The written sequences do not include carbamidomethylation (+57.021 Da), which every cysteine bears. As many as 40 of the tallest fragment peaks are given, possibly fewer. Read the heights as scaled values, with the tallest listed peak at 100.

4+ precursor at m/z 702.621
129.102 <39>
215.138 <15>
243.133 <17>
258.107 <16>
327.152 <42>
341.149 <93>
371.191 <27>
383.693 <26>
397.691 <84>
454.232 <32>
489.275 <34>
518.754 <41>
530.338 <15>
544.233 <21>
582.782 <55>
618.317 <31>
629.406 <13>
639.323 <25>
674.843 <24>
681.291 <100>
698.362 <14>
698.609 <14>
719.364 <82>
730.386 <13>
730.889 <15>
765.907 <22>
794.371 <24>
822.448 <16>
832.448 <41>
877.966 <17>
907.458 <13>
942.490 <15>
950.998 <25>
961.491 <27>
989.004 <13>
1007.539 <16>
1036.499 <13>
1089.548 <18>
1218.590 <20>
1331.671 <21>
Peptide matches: {"EREEHLLEQLAKLEQELTEGREK": "almost certain, 98%"}
PTMs: none
Formula: C119H199N35O43
Share of listed intensity explained: 91%
Bond coverage: 16 of 22
Organism: Homo sapiens
Residues the ladder does not order: E1-E4, G20-K23
Interpreted peaks:
- 681.291: b5
- 341.149: b5 2+
- 397.691: b6 2+
- 719.364: y6
- 582.782: b9 2+
- 518.754: b8 2+
- 832.448: y7
- 129.102: y1-H2O
- 489.275: y4
- 454.232: b7 2+
- 618.317: y5
- 371.191: int LEQ
- 961.491: y8
- 950.998: y16 2+
- 639.323: b10 2+
- 674.843: b11 2+
- 794.371: b6
- 765.907: y13 2+
- 1331.671: y11
- 544.233: b4
- 1218.590: y10
- 1089.548: y9
- 243.133: int LE
- 877.966: y15-NH3 2+
- 1007.539: y17 2+
- 258.107: int EQ
- 822.448: y14 2+
- 730.889: y12 2+ isotope
- 215.138: int LT
- 942.490: y16-NH3 2+
- 698.609: parent-NH3 4+ isotope
- 698.362: parent-NH3 4+
- 730.386: y12 2+
- 907.458: b7
- 1036.499: b8

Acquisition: Organism(s): Homo sapiens. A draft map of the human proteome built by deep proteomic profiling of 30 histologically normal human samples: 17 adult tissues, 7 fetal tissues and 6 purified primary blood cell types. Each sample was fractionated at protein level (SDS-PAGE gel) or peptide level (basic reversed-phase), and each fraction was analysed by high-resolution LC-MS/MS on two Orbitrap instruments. Sample conditions: clinical group: histologically normal; time: fetal; material: heart; extract: basic reversed-phase peptide fractionation; method: basic reversed-phase fractionation, LTQ Orbitrap Elite; fraction: 05. Proteins were cut into peptides with trypsin. Ions fragmented via HCD.